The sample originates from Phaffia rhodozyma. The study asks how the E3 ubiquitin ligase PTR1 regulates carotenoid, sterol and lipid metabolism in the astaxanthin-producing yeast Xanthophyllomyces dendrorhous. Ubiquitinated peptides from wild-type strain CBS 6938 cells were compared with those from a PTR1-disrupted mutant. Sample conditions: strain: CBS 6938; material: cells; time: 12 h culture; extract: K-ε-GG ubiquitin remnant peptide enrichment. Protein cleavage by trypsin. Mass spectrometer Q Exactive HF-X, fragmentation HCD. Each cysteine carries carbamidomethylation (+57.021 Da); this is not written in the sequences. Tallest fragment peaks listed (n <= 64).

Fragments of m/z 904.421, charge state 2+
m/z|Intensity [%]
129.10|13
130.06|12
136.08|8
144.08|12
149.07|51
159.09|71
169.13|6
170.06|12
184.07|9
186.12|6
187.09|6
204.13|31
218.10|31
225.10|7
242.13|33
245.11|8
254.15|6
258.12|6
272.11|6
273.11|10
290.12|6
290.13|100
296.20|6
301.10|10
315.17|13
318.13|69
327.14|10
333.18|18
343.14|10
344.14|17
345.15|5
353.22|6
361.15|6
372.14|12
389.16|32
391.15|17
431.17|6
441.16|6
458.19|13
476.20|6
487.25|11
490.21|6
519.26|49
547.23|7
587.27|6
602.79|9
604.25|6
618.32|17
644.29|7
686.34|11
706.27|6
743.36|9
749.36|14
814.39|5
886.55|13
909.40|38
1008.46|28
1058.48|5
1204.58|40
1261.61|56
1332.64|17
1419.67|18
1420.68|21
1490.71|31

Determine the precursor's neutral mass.
Mass (neutral) 1806.827 Da, computed as (m/z − 1.00728) × 2.

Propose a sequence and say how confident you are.
WMASAGPVVCMVWEGK (99%)

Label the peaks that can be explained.
290.13 is a2, 159.09 is imm. W, 318.13 is b2, 1261.61 is y11, 519.26 is y4, 1204.58 is y10, 909.40 is y7, 389.16 is b3, 204.13 is y2, 1490.71 is y14, 1008.46 is y8, 1420.68 is y13 M+1, 1419.67 is y13, 333.18 is y3, 618.32 is y5, 391.15 is VCM internal, 1332.64 is y12, 749.36 is y6, 129.10 is y1-H2O, 458.19 is b4-H2O, 315.17 is y3-H2O, 686.34 is PVVCMV internal, 602.79 is y10^2, 547.23 is b5, 296.20 is PVV internal, 272.11 is MAS-H2O internal, 254.15 is GPV internal, 476.20 is b4, 604.25 is b6, 490.21 is VVCM internal, 186.12 is y2-H2O, 290.12 is MAS internal, 353.22 is GPVV internal, 361.15 is MASA internal